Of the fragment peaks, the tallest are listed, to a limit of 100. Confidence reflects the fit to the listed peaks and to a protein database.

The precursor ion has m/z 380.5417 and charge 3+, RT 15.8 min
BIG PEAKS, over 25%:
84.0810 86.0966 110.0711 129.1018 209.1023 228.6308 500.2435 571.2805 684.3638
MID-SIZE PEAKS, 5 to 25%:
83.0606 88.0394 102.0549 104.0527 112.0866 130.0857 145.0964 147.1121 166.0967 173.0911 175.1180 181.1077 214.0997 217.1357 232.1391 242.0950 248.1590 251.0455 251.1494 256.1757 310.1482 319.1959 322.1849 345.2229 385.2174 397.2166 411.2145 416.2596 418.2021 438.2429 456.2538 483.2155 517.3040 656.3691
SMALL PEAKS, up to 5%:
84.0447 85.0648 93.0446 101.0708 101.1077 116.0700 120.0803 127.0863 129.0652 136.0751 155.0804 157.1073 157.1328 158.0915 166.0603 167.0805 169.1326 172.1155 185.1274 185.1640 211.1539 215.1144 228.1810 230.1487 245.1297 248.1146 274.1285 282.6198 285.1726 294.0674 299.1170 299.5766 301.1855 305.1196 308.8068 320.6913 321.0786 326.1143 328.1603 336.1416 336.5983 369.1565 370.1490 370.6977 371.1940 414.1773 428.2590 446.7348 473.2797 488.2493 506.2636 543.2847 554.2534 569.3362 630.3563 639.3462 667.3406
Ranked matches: {"RVEDALHATK": 0.99}
Chemical formula: C48H82N16O16
Monoisotopic mass: 1138.6095 Da
Error: -5.4 ppm
Matched intensity: 73%
Taxon: Nitrospira moscoviensis
Cleavage: one end was not made by the enzyme
Order not shown by the fragments: R1-V2
Peaks accounted for: 147.1121 y1; 248.1590 y2; 319.1959 y3; 456.2538 y4; 228.6308 y4 2+; 569.3362 y5; 285.1726 y5 2+; 320.6913 y6 2+; 256.1757 b2; 385.2174 b3; 500.2435 b4; 571.2805 b5; 684.3638 b6; 411.2145 b7 2+; 446.7348 b8 2+; 129.1018 y1-H2O; 130.0857 y1-NH3; 230.1487 y2-H2O; 116.0700 y2-NH3 2+; 301.1855 y3-H2O; 438.2429 y4-H2O; 120.0803 b2-NH3 2+; 483.2155 b4-NH3; 554.2534 b5-NH3; 667.3406 b6-NH3; 488.2493 b9-H2O 2+; 228.1810 a2; 543.2847 a5; 656.3691 a6; 145.0964 internal AT-CO; 155.0804 internal AT-H2O; 157.1328 internal AL-CO; 173.0911 internal AT; 181.1077 internal HA-CO; 185.1274 internal AL; 209.1023 internal HA; 251.1494 internal LH; 310.1482 internal HAT; 322.1849 internal ALH; 84.0447 immonium E-H2O; 84.0810 immonium K-NH3; 86.0966 immonium L/I; 88.0394 immonium D; 101.1077 immonium K; 102.0549 immonium E; 110.0711 immonium H; 112.0866 immonium R-NH3

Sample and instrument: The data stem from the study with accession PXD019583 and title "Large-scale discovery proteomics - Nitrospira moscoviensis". The sample originates from Nitrospira moscoviensis. Sample conditions: run type: fraction series; strain: M-1; genome: NZ_CP011801.1; material: cells; medium: NOB mineral salts medium with nitrite; setting: membrane bioreactor, steady state; extract: soluble protein fraction, high pH reversed-phase fractionated; fraction: high pH fraction 3. Cleaved with trypsin. The instrument in this experiment was Q Exactive.